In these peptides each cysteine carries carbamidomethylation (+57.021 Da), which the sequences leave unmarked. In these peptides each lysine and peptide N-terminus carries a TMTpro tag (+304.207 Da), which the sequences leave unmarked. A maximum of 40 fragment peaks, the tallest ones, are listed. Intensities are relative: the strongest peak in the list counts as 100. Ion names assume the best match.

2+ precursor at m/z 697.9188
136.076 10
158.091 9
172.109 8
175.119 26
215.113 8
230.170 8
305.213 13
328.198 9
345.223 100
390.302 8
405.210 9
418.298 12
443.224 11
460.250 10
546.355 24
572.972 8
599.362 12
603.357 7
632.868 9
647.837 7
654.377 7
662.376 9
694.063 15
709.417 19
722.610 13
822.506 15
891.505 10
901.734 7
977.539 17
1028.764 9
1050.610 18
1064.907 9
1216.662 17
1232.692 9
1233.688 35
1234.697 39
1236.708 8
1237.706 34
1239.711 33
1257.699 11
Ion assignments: y1 +R 175.119; y3 +LG 345.223; y4 +D 460.250; y8 977.539; b1 +L 418.298; b2 +Q 546.355; b3 +Y 709.417; b4 +L 822.506; b6 +ID 1050.610; y1-NH3 158.091; y2-NH3 215.113; y3-NH3 328.198; y4-NH3 443.224; a1 390.302; int(QYL) 405.210; imm(Y) 136.076; intact tag 305.213
Peptide: LQYLIDLGR
Confidence: 99%
Modifications: only the fixed ones | Theoretical neutral mass: 1393.8254 Da | Bond coverage: 7 of 8 | Taxon: Homo sapiens

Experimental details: Biological source: Homo sapiens. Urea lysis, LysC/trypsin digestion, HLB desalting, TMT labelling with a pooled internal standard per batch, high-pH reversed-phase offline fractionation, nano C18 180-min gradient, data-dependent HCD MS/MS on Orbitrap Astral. Sample details: run type: fraction series; material: spinal cord tissue; extract: high-pH reversed-phase peptide fraction; fraction: 23. Digestion: trypsin. Fragmentation was carried out by HCD, with Orbitrap Astral as the instrument.